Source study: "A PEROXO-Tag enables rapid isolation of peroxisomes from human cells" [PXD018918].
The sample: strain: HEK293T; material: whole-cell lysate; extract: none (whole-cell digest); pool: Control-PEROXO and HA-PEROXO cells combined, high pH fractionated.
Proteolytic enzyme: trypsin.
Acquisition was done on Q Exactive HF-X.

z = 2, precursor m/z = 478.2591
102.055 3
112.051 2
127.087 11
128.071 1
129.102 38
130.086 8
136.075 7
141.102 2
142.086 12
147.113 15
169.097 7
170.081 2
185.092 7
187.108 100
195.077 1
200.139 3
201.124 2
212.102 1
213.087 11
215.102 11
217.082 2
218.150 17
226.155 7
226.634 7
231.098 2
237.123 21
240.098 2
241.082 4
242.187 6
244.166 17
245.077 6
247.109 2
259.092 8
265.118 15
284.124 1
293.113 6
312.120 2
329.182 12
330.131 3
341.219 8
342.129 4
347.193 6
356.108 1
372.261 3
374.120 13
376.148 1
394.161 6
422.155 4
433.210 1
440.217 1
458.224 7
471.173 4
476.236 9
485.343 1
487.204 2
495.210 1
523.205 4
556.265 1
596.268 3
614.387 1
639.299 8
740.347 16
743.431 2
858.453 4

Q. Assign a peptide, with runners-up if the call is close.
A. PDEELKPK
Certainty: confident, 99%

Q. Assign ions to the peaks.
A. 147.113 = y1, 244.166 = y2, 372.261 = y3, 485.343 = y4, 614.387 = y5, 743.431 = y6, 858.453 = y7, 213.087 = b2, 342.129 = b3, 471.173 = b4, 129.102 = y1-H2O, 130.086 = y1-NH3, 226.155 = y2-H2O, 195.077 = b2-H2O, 185.092 = a2, 102.055 = imm. E

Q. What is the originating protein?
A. Tyrosine--tRNA ligase, cytoplasmic (YARS1, P54577), residues 477 to 484.

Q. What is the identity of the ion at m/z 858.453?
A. m/z 858.453 = y7; the last 7 residues (DEELKPK), charge 1+.